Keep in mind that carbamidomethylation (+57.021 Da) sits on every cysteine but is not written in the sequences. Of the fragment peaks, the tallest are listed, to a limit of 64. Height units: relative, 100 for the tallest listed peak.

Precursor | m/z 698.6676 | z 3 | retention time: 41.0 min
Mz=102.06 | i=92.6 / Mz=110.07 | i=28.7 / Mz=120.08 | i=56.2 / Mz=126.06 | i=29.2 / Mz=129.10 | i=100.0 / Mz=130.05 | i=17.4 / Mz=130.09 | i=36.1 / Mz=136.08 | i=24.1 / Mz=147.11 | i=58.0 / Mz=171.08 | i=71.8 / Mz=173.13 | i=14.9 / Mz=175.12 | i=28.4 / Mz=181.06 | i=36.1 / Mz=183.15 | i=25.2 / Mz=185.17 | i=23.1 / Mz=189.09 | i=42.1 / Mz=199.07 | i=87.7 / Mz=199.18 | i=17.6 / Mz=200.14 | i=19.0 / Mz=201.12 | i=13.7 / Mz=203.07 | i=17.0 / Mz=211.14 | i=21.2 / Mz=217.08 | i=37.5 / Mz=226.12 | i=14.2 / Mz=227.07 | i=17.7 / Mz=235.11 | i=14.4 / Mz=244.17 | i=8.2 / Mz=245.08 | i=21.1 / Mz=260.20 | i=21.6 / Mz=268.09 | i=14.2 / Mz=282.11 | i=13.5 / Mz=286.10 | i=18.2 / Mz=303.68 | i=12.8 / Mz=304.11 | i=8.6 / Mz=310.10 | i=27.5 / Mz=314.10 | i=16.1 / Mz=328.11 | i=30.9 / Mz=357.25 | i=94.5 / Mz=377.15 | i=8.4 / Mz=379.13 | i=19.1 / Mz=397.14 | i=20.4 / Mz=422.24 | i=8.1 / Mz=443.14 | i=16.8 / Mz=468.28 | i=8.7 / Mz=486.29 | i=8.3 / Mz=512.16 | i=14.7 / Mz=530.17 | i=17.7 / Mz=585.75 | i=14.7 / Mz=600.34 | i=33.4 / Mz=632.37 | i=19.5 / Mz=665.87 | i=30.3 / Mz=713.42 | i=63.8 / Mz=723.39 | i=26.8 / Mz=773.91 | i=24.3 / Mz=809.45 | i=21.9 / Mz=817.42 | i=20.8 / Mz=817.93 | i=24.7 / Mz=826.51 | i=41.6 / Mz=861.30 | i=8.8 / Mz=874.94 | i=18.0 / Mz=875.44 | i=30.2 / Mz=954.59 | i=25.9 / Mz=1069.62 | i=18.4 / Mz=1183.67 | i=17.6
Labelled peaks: 147.11 y1; 260.20 y2; 357.25 y3; 486.29 y4; 600.34 y5; 713.42 y6; 826.51 y7; 954.59 y8; 1069.62 y9; 1183.67 y10; 665.87 y11++; 723.39 y12++; 773.91 y13++; 817.42 y14++; 874.94 y15++; 217.08 b2; 129.10 y1-H2O; 130.09 y1-NH3; 468.28 y4-H2O; 199.07 b2-H2O; 328.11 b3-H2O; 443.14 b4-H2O; 530.17 b5-H2O; 102.06 a1; 189.09 a2; 183.15 int PL-CO; 203.07 int DS; 211.14 int PL; 227.07 int ED-H2O; 245.08 int ED; 286.10 int DST-H2O; 304.11 int DST; 377.15 int DFN; 120.08 immonium F; 817.93 y14++ iso1; 875.44 y15++ iso1
Best match: ESEDSTDFNDKILNEPLK
ID confidence: confident
Chemical formula: C89H140N22O36
Calculated monoisotopic mass: 2092.9801 Da
Share of listed intensity explained: 68%
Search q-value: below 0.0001
From protein: Small ribosomal subunit protein uS2m (MRPS2, Q9Y399)
Residues: 51-68
Species: Homo sapiens
Precursor neutral mass: 2092.981 Da
Order taken from the database: E1-S2

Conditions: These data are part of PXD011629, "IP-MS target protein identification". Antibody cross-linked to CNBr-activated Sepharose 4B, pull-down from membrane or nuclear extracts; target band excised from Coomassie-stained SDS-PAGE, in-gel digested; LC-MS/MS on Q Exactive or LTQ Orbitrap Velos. Conditions of this sample: material: SDS-PAGE gel band of immunoprecipitate; treatment: immunoprecipitation with monoclonal antibody; extract: antibody pull-down, in-gel digest. Protease: trypsin. Peptide fragmentation: HCD.